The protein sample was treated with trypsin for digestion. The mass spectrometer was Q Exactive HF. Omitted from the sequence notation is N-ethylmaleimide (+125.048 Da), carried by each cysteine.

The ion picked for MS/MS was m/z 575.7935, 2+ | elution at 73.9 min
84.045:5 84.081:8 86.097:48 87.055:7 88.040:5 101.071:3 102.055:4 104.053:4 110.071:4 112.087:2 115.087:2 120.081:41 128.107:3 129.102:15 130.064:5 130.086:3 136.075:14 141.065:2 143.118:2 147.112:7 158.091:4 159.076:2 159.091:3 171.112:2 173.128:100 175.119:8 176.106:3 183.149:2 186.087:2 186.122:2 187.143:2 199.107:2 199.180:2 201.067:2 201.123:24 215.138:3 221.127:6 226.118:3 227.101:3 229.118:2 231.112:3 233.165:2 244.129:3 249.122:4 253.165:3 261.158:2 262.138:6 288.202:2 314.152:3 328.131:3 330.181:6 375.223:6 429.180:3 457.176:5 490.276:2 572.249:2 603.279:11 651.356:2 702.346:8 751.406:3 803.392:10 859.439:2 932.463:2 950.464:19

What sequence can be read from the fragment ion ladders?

Precursor: m/z 575.7935; charge: 2+; neutral mass: 1149.572 Da.

y series | from C-terminus | start H2O + H+ (19.018):
y1 147.112: +128.094 = K
y2 262.138: +115.026 = D
y3 375.223: +113.085 = L/I
y4 603.279: +228.056 = C(+125.05)
y5 702.346: +99.067 = V
y6 803.392: +101.046 = T
y7 950.464: +147.072 = F
Difference between MH+ and the last y ion: 200.12 = a mass that would fit L/I + S, or T + V

These steps get as far as [200.12 Da]FTVCLDK, leaving the gaps open. L = Leu or Ile.

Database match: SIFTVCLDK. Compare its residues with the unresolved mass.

The gap of 200.12 is SI, calculated 200.116.
Calculated mass 1149.574 Da; observed 1149.572 Da.

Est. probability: 99%
Annotated peaks: {"84.08": "imm. K-17", "86.10": "imm. L/I", "88.04": "imm. D", "120.08": "imm. F", "129.10": "y1-18", "130.09": "y1-17", "147.11": "y1", "173.13": "a2", "201.12": "b2", "221.13": "int. FT-28", "229.12": "int. LD", "231.11": "int. FT-18", "233.17": "int. IF-28", "244.13": "y2-18", "249.12": "int. FT", "261.16": "int. IF", "262.14": "y2", "328.13": "int. VC", "330.18": "b3-18", "375.22": "y3", "429.18": "int. TVC", "457.18": "int. CLD", "603.28": "y4", "702.35": "y5", "803.39": "y6", "950.46": "y7"}